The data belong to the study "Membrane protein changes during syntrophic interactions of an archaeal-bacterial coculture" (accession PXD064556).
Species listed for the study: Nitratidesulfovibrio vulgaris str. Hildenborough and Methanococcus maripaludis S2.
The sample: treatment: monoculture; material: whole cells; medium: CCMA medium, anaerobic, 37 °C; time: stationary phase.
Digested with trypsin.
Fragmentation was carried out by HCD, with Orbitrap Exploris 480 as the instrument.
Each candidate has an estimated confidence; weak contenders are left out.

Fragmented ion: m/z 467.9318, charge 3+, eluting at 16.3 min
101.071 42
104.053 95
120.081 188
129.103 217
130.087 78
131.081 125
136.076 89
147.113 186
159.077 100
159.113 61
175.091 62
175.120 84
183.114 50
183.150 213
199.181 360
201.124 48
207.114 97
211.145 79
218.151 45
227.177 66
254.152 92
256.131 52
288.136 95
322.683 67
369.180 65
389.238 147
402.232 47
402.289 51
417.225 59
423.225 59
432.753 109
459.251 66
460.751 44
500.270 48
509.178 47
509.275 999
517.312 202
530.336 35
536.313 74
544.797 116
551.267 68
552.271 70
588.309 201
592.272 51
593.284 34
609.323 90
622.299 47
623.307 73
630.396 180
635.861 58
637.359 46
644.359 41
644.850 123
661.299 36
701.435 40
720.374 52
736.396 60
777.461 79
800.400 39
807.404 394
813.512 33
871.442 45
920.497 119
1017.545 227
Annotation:
ion	m/z
imm. M	104.05
y1-H2O	129.10
y1-NH3	130.09
internal SA-CO	131.08
y1	147.11
internal SA	159.08
internal PI-CO	183.15
a2	199.18
y2-NH3	201.12
internal PI	211.15
y2	218.15
b2	227.18
internal SAP	256.13
y8²⁺	460.75
y9-H2O²⁺	500.27
y9²⁺	509.28
y10²⁺	544.80
y11²⁺	588.31
y5	592.27
y12²⁺	644.85
y6	720.37
y7	807.40
y8	920.50
y9	1017.55
Peptide: ILSAPISKENMAK (0.99)
Monoisotopic mass: 1400.7697 Da | Error: +2.7 ppm | Share of listed intensity explained: 58% | Bond coverage: 10 of 12 | From protein: NAD/GMP synthase domain-containing protein (MMP1239, Q6LXV7) | Order not fixed by the main ion series: E9-M11